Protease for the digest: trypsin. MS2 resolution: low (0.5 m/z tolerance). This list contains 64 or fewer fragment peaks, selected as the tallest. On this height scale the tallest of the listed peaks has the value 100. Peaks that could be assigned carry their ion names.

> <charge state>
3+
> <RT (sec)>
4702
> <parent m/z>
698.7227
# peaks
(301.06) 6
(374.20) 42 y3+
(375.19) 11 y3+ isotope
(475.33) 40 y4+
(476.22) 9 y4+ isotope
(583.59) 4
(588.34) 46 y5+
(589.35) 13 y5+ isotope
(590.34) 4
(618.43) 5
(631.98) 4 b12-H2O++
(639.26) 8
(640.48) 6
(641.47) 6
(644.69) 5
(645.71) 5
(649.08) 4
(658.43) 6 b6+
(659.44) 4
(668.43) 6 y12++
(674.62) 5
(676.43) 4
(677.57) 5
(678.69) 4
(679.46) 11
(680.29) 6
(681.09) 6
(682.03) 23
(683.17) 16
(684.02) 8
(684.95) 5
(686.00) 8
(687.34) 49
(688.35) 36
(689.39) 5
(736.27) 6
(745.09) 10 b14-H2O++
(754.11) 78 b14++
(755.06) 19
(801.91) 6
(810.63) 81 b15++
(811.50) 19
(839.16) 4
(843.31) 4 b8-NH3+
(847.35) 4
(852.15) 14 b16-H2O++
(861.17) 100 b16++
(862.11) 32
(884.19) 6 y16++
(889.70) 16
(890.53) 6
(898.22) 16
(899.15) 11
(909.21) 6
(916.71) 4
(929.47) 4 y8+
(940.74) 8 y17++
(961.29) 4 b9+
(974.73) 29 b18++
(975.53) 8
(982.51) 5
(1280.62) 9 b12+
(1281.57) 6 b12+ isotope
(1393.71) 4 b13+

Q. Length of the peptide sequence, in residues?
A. 19 amino acid residues.

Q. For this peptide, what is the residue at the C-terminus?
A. It is lysine (K).

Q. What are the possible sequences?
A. LTISNETTTGFDILITNIK, probable

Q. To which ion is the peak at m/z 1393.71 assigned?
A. Ion: b13+. m/z: 1393.71. Corresponds to the first 13 residues (LTISNETTTGFDI), charge 1+.